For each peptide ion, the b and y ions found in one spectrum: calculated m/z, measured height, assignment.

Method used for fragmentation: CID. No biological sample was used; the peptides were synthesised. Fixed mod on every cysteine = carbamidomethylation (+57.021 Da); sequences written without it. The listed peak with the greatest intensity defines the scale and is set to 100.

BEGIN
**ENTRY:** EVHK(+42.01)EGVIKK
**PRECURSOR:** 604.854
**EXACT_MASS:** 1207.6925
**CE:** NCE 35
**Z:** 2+
m/z Abundance label
490.798 100.0 y8 2+
934.499 36.0 b8
843.530 28.0 y7
544.382 23.0 y5
540.332 22.0 y9 2+
673.424 20.0 y6
821.415 19.0 b7
1062.594 18.0 b9
531.801 15.0 b9 2+
275.208 11.0 y2
665.325 11.0 b5
388.292 10.0 y3
536.283 10.0 b4
366.177 9.0 b3
980.589 8.0 y8
1079.657 5.0 y9
722.347 4.0 b6
487.360 3.0 y4
422.269 2.0 y7 2+
END

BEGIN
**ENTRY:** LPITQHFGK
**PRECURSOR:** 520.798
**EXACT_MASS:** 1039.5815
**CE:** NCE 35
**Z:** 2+
m/z Abundance label
464.256 100.0 y8 2+
717.368 33.0 y6
830.452 28.0 y7
415.730 12.0 y7 2+
211.144 9.0 b2
351.203 9.0 y3
690.393 8.0 b6
837.462 7.0 b7
927.505 7.0 y8
488.262 6.0 y4
616.320 6.0 y5
324.228 4.0 b3
894.483 4.0 b8
204.134 3.0 y2
553.334 3.0 b5
425.276 2.0 b4
447.745 1.0 b8 2+
END

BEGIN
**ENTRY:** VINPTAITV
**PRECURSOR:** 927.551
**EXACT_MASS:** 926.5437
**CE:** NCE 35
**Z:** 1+
m/z Abundance label
709.424 100.0 b7
596.340 54.0 b6
810.472 30.0 b8
601.356 25.0 y6
715.398 13.0 y7
525.303 2.0 b5
END

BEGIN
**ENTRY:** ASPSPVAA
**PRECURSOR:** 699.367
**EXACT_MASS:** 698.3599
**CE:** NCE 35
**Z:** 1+
m/z Abundance label
541.298 100.0 y6
610.320 45.0 b7
357.213 30.0 y4
539.282 21.0 b6
628.330 2.0 y7
343.161 1.0 b4
440.214 1.0 b5
END

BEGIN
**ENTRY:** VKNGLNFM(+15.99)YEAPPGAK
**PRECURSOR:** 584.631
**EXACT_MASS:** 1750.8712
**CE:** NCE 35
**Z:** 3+
m/z Abundance label
563.766 100.0 y10 2+
540.314 88.0 y6
469.277 86.0 y5
642.308 76.0 b11 2+
669.357 67.0 y7
832.420 67.0 y8
460.737 58.0 b8 2+
542.268 51.0 b9 2+
606.790 38.0 b10 2+
773.430 38.0 b7
416.714 33.0 y8 2+
490.231 30.0 y9 2+
762.861 23.0 y14 2+
920.466 20.0 b8
803.390 14.0 b15 2+
626.362 13.0 b6
512.319 11.0 b5
372.224 10.0 y4
342.214 9.0 b3
620.787 9.0 y11 2+
690.834 8.0 b12 2+
387.219 7.0 b7 2+
767.872 7.0 b14 2+
705.840 6.0 y13 2+
739.361 6.0 b13 2+
235.142 5.0 y5 2+
826.909 5.0 y15 2+
275.171 4.0 y3
228.171 3.0 b2
313.685 3.0 b6 2+
399.235 3.0 b4
677.329 3.0 y12 2+
979.455 3.0 y9
1083.529 3.0 b9
200.121 2.0 b4 2+
270.661 2.0 y6 2+
186.616 1.0 y4 2+
END

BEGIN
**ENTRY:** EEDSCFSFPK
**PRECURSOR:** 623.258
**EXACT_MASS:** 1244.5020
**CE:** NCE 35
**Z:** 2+
m/z Abundance label
244.166 100.0 y2
478.266 81.0 y4
391.234 76.0 y3
785.365 49.0 y6
494.216 37.0 y8 2+
987.424 30.0 y8
872.397 22.0 y7
1002.351 13.0 b8
436.702 9.0 y7 2+
259.092 6.0 b2
855.283 6.0 b7
625.334 4.0 y5
768.250 4.0 b6
393.186 3.0 y6 2+
461.151 3.0 b4
374.119 2.0 b3
END

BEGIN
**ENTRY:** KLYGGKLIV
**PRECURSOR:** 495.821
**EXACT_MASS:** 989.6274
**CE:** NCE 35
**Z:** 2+
m/z Abundance label
437.281 100.0 b8 2+
749.456 46.0 y7
862.540 32.0 y8
647.388 18.0 b6
760.472 15.0 b7
586.392 13.0 y6
472.349 10.0 y4
242.186 9.0 b2
405.250 9.0 b3
519.293 9.0 b5
231.170 8.0 y2
380.739 7.0 b7 2+
873.556 6.0 b8
462.271 3.0 b4
265.189 2.0 y5 2+
529.371 2.0 y5
END

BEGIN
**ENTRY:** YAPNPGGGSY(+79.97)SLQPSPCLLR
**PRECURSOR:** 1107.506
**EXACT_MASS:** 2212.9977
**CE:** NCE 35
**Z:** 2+
m/z Abundance label
990.456 100.0 y18 2+
842.455 44.0 y7
884.908 37.0 y16 2+
1372.557 18.0 b13
970.514 9.0 y8
658.370 6.0 y5
1768.809 6.0 y16
1044.382 5.0 b10
941.930 3.0 y17 2+
1025.974 3.0 y19 2+
1170.630 3.0 y10
1244.498 3.0 b12
1557.713 3.0 y13
1083.598 2.0 y9
1500.692 2.0 y12
1556.642 2.0 b15
1614.735 2.0 y14
745.403 1.0 y6
1413.660 1.0 y11
1469.610 1.0 b14
1671.756 1.0 y15
END

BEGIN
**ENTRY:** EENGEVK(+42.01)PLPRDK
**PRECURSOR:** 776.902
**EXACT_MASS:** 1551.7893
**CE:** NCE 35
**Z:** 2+
m/z Abundance label
725.430 100.0 y6
712.381 98.0 y12 2+
515.294 43.0 y4
994.604 38.0 y8
895.536 34.0 y7
497.806 21.0 y8 2+
647.859 18.0 y11 2+
1038.510 10.0 b9
373.135 8.0 b3
628.378 8.0 y5
828.373 7.0 b7
418.241 6.0 y3
430.157 6.0 b4
448.272 6.0 y7 2+
559.199 6.0 b5
1291.664 6.0 b11
262.140 5.0 y2
1180.668 5.0 y10
658.268 4.0 b6
1135.563 4.0 b10
414.690 3.0 b7 2+
519.759 3.0 b9 2+
646.336 3.0 b11 2+
703.849 3.0 b12 2+
463.217 2.0 b8 2+
562.327 2.0 y9 2+
590.838 2.0 y10 2+
1406.691 2.0 b12
1423.754 2.0 y12
END

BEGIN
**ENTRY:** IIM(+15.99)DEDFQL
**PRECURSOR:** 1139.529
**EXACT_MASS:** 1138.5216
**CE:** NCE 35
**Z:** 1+
m/z Abundance label
1008.434 100.0 b8
880.376 63.0 b7
733.307 30.0 b6
618.280 12.0 b5
913.361 10.0 y7
374.211 4.0 b3
489.238 4.0 b4
766.325 3.0 y6
651.298 2.0 y5
1026.445 2.0 y8
END

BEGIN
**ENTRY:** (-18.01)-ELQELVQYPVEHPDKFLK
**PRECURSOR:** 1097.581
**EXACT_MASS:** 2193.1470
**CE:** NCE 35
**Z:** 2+
m/z Abundance label
1209.663 100.0 y10
482.225 67.0 b4
595.309 56.0 b5
1372.726 42.0 y11
694.377 33.0 b6
985.499 33.0 b8
747.440 26.0 y6
884.499 25.0 y7
353.182 22.0 b3
1447.722 12.0 b12
1500.785 12.0 y12
535.360 11.0 y4
856.972 11.0 y14 2+
1599.853 10.0 y13
1659.801 10.0 b14
1013.541 9.0 y8
967.986 8.0 b16 2+
800.430 7.0 y13 2+
1024.528 7.0 b17 2+
407.265 4.0 y3
921.493 4.0 y15 2+
650.387 3.0 y5
1787.896 3.0 b15
605.335 2.0 y10 2+
686.867 2.0 y11 2+
822.436 2.0 b7
1082.552 2.0 b9
1112.610 2.0 y9
1712.937 1.0 y14
END

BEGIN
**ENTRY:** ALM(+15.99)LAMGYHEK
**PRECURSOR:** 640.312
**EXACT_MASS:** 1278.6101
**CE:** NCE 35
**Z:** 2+
m/z Abundance label
548.252 100.0 y9 2+
764.340 96.0 y6
835.377 76.0 y7
516.285 55.0 b5
948.461 53.0 y8
633.299 51.0 y5
332.164 34.0 b3
576.278 27.0 y4
413.214 22.0 y3
1004.469 21.0 b9
604.794 20.0 y10 2+
1095.496 16.0 y9
1133.512 15.0 b10
445.248 12.0 b4
867.410 12.0 b8
276.155 11.0 y2
704.347 9.0 b7
567.260 7.0 b10 2+
502.738 6.0 b9 2+
647.326 4.0 b6
185.128 3.0 b2
418.192 3.0 y7 2+
317.153 2.0 y5 2+
474.734 2.0 y8 2+
END